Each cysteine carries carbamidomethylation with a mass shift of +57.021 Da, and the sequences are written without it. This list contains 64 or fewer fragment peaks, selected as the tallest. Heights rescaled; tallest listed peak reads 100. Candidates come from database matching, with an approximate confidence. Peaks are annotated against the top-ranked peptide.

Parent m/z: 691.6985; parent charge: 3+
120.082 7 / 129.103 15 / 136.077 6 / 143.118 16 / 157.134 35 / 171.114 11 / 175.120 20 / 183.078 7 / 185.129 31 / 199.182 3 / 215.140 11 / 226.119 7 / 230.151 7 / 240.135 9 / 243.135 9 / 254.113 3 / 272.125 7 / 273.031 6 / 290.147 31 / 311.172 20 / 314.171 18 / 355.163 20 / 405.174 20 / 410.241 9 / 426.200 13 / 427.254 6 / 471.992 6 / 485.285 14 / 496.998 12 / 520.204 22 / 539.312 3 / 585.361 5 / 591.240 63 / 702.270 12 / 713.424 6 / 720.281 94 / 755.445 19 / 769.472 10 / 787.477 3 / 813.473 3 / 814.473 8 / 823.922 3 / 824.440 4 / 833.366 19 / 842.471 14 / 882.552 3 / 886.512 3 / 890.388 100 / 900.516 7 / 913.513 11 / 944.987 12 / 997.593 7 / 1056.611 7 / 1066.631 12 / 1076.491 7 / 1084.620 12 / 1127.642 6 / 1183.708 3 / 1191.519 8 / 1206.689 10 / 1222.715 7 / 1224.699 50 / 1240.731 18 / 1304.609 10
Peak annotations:
- 143.12: GI-CO internal
- 171.11: GI internal
- 175.12: y1
- 215.14: IE-CO internal
- 243.14: IE internal
- 290.15: y2
- 314.17: IEA internal
- 405.17: y3
- 520.20: y4
- 591.24: y5
- 702.27: y6-H2O
- 720.28: y6
- 833.37: y7
- 890.39: y8
- 1066.63: b9-H2O
- 1076.49: y10
- 1183.71: b10
- 1191.52: y11
- 1222.72: b11-H2O
- 1240.73: b11
- 1304.61: y12
ID: (+43.01)-KDIKKILDSVGIEADDDR [0.80] or KDIKK(+43.01)ILDSVGIEADDDR [0.10] or KDIK(+43.01)KILDSVGIEADDDR [0.10]
Positional isomers that this scan does not fully resolve.
From protein: Large ribosomal subunit protein P2 (RPLP2, P05387); Protein positions: 21-38; Precursor neutral mass: 2072.074 Da

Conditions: The sample is from Homo sapiens. MS/MS fragmentation: HCD.